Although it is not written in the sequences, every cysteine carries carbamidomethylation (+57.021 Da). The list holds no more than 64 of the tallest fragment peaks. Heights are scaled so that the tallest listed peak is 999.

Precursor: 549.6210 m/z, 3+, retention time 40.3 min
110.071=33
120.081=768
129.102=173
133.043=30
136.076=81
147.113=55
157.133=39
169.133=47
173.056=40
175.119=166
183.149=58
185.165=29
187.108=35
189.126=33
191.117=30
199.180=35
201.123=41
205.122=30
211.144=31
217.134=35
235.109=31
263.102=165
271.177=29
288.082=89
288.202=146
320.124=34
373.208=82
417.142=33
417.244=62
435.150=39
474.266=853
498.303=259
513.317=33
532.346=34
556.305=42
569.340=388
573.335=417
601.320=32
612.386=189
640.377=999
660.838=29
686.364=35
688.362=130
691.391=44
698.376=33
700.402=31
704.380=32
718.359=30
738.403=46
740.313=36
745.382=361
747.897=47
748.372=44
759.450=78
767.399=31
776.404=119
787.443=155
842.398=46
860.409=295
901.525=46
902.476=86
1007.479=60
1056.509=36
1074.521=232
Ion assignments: 175.119 [y1+ +R]; 288.202 [y2+ +I]; 417.244 [y3+ +E]; 474.266 [y4+ +G]; 573.335 [y5+ +V]; 688.362 [y6+ +D]; 745.382 [y7+ +G]; 860.409 [y8+ +D]; 1007.479 [y9+ +F]; 498.303 [b4+]; 569.340 [b5+ +A]; 640.377 [b6+ +A]; 787.443 [b7+ +F]; 902.476 [b8+ +D]; 1074.521 [b10+ +GD]; 271.177 [y2-NH3+]; 556.305 [y5-NH3+]; 842.398 [y8-H2O+]; 1056.509 [b10-H2O+]; 612.386 [a6+]; 759.450 [a7+]; 173.056 [int DG]; 235.109 [int FD-CO]; 263.102 [int FD]; 288.082 [int DGD]; 320.124 [int FDG]; 435.150 [int FDGD]; 120.081 [immonium F]
Sequences that fit:
- RLLDAAFDGDVGEIR (very strong)
PTMs: none
Error: -0.7 ppm
Residues the ladder does not order: R1-D4

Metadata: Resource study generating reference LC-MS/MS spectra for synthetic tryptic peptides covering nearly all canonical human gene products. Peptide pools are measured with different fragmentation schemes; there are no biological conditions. Experimental condition: run type: standard. Fragmentation type: HCD. The sample consists of synthetic peptides.